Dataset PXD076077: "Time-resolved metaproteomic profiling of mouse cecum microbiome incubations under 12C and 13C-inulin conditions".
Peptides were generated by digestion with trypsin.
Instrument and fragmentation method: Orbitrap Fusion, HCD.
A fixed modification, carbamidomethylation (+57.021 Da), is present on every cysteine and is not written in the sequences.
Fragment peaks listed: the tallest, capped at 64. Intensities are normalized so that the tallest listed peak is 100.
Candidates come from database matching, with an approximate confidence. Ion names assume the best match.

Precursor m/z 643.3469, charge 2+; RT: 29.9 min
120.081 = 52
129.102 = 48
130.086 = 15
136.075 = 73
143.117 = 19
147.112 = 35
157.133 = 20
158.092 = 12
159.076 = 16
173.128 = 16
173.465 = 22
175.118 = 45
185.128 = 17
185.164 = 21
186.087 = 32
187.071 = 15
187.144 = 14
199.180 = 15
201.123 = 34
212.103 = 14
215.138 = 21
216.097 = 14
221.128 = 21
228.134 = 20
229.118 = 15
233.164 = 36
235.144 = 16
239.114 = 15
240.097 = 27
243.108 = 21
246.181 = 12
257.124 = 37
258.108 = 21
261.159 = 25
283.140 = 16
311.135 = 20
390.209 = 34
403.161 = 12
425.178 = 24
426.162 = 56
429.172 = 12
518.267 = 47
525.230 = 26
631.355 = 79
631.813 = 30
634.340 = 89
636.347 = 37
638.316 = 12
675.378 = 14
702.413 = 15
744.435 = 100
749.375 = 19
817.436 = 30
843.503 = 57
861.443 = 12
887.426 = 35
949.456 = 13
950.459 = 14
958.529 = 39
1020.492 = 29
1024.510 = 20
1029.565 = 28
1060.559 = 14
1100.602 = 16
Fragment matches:
- 175.118: y1
- 390.209: y3
- 518.267: y4
- 631.355: y5
- 744.435: y6
- 843.503: y7
- 958.529: y8
- 1029.565: y9
- 1100.602: y10
- 186.087: b2
- 257.124: b3
- 239.114: b3-H2O
- 240.097: b3-NH3
- 311.135: b4-NH3
- 425.178: b5-H2O
- 426.162: b5-NH3
- 525.230: b6-NH3
- 638.316: b7-NH3
- 158.092: a2
- 634.340: precursor-H2O++
- 159.076: internal AD-CO
- 187.071: internal AD
- 216.097: internal QS
- 258.108: internal AAD
Best match: QGAADVLLQSQR - confident
Modifications: none | Elemental formula: C53H92N18O19 | Intensity explained: 48% | Residues whose order the peaks leave open: Q1-G2, S10-Q11